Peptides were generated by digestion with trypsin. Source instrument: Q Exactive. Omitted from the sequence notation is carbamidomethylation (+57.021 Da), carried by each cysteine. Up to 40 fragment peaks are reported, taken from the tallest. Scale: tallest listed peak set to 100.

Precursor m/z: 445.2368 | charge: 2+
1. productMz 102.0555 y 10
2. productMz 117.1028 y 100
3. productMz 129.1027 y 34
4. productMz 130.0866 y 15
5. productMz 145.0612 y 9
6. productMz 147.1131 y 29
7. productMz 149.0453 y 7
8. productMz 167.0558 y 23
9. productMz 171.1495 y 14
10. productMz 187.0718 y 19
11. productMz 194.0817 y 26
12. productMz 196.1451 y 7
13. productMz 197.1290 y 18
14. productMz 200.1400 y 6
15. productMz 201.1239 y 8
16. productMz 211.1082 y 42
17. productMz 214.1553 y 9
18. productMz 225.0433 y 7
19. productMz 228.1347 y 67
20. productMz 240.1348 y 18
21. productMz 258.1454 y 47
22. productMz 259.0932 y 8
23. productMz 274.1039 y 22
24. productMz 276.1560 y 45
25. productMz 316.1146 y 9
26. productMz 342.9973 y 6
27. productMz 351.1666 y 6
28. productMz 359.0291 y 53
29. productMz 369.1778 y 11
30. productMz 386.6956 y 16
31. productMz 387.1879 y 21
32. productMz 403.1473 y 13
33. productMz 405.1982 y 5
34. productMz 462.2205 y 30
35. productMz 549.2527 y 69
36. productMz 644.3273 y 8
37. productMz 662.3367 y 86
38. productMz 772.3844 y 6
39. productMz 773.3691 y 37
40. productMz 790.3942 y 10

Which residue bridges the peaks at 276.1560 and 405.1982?
Gap 129.0422: glutamate (E), residue mass 129.0426.

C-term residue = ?
Lysine, symbol K.

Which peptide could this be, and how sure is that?
VQLSGEEK (very strong)

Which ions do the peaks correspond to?
102.0555,immonium E
129.1027,y1-H2O
130.0866,y1-NH3
145.0612,int. SG
147.1131,y1
187.0718,int. GE
200.1400,a2
201.1239,int. LS
211.1082,b2-NH3
228.1347,b2
258.1454,y2-H2O
259.0932,int. EE
274.1039,int. SGE
276.1560,y2
316.1146,int. GEE
386.6956,y7-H2O++
387.1879,y3-H2O
403.1473,int. SGEE
405.1982,y3
462.2205,y4
549.2527,y5
644.3273,y6-H2O
662.3367,y6
772.3844,y7-H2O
773.3691,y7-NH3
790.3942,y7

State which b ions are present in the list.
b2.

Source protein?
Hemoglobin subunit beta (HBB, P02062), residues 1 to 8; the same sequence is also encoded elsewhere (other genes: 1).

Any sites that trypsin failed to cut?
Missed sites: 0.

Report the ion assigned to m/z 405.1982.
m/z 405.1982 is y3: the last 3 residues (EEK), charge 1+.